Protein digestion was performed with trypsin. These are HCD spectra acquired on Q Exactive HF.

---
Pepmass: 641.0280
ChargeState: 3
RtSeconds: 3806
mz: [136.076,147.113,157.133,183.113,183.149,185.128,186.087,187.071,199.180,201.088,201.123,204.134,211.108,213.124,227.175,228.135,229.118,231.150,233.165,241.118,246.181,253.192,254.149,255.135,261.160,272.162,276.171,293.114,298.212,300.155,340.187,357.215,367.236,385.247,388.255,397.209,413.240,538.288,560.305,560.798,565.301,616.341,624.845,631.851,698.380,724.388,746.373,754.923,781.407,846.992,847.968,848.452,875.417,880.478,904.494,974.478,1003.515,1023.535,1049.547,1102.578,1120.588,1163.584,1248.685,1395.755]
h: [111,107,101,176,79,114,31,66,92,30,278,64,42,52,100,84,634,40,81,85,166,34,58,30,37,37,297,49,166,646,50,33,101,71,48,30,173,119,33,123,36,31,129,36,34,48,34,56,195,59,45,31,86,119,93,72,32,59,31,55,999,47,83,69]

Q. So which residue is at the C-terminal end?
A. K, lysine.

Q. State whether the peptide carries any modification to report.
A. Yes, the following: methylation on E9.

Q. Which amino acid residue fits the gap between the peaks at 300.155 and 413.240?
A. The residue matching the gap of 113.085 is leucine or isoleucine (L/I), residue mass 113.084.

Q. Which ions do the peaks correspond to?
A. 147.113 [y1], 246.181 [y2], 538.288 [y4], 724.388 [y6], 781.407 [y7], 880.478 [y8], 1023.535 [y9], 1120.588 [y10], 560.798 [y10++], 1248.685 [y11], 624.845 [y11++], 1395.755 [y12], 698.380 [y12++], 754.923 [y13++], 904.494 [y16++], 229.118 [b2], 300.155 [b3], 413.240 [b4], 357.215 [y3-H2O], 1102.578 [y10-H2O], 211.108 [b2-H2O], 201.123 [a2], 272.162 [a3], 385.247 [a4], 157.133 [int(AL-CO)], 185.128 [int(AL)], 187.071 [int(DA)], 199.180 [int(LL-CO)], 213.124 [int(PE(me)-CO)], 227.175 [int(LL)], 233.165 [int(LF-CO)], 241.118 [int(PE(me))], 261.160 [int(LF)], 276.171 [int(FK)], 293.114 [int(YE)], 298.212 [int(ALL)], 340.187 [int(PE(me)V)], 397.209 [int(PE(me)VG)], 136.076 [imm. Y]

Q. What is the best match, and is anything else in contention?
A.
* IDALLFKPE(me)VGSVYEVK (prob. 0.90)

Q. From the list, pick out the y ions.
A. y1, y2, y4, y6, y7, y8, y9, y10, y11, y12, y13 and y16.

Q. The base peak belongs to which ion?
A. Ion y10 is the peak at m/z 1120.588: the last 10 residues (PEVGSVYEVK), charge 1+.

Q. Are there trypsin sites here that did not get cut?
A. None present.